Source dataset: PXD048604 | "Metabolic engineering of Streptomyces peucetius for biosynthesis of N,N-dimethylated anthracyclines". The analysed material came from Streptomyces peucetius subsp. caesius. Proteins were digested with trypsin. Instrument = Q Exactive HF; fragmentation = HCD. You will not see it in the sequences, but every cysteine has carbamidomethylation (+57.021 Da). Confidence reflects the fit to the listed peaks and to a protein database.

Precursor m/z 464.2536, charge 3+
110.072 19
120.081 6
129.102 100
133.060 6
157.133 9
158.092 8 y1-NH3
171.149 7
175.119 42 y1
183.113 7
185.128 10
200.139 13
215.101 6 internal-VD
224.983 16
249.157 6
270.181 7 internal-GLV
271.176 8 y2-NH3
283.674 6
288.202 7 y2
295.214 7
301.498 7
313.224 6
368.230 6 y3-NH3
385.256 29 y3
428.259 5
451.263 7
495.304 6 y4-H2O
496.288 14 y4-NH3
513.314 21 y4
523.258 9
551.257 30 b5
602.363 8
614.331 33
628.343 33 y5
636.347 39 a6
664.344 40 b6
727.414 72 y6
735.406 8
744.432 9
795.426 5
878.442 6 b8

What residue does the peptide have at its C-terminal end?
Arginine, R.

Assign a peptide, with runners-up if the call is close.
RYSSGLVDQPLR (confidence 99%)

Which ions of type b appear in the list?
b5, b6 and b8.

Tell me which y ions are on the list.
y1, y2, y3, y4, y5 and y6.

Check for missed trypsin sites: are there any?
Count: 1. Location: after R1.